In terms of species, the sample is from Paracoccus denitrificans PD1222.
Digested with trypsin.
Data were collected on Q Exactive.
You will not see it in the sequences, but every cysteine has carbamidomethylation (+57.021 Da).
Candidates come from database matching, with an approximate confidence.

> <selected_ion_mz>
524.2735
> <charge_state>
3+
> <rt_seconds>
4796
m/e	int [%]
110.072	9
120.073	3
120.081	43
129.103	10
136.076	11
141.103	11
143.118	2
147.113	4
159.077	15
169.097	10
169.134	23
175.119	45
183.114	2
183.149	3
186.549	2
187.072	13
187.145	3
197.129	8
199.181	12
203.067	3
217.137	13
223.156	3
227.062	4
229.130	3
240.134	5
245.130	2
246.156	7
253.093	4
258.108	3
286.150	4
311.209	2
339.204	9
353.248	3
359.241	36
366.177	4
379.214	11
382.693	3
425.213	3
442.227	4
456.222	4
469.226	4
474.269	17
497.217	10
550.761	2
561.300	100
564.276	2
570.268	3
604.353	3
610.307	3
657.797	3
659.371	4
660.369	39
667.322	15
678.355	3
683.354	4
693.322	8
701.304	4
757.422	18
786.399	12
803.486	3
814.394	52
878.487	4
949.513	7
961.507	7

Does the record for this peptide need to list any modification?
No, nothing to report.

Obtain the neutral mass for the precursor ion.
1569.799 Da, obtained as 3 × (m/z − 1.00728).

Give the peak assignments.
y1+ +R (175.119); y2+ +A (246.156); y3+ +L (359.241); y4+ +D (474.269); y5+ +S (561.300); y6+ +V (660.369); y7+ +P (757.422); y7++ (379.214); y9+ +GF (961.507); b2+ +MI (245.130); b4+ +DH (497.217); b5+ +I (610.307); b6+ +G (667.322); b7+ +F (814.394); b8++ +P (456.222); y2-NH3+ (229.130); a2+ (217.137); a4+ (469.226); a7+ (786.399); internal-PV-CO (169.134); internal-PV (197.129); internal-SD (203.067); internal-DH (253.093); internal-IDH (366.177); H immonium (110.072); F immonium (120.081)

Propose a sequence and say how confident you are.
1) MIDHIGFPVSDLAR, firm, 99%

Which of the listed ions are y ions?
y1, y2, y3, y4, y5, y6, y7 and y9.

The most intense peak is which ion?
The ion observed at m/z 561.300 is y5+. It represents the last 5 residues (SDLAR), charge 1+.

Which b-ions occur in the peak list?
b2, b4, b5, b6, b7 and b8.

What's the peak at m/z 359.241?
m/z 359.241 is identified as y3+, representing the last 3 residues (LAR), charge 1+.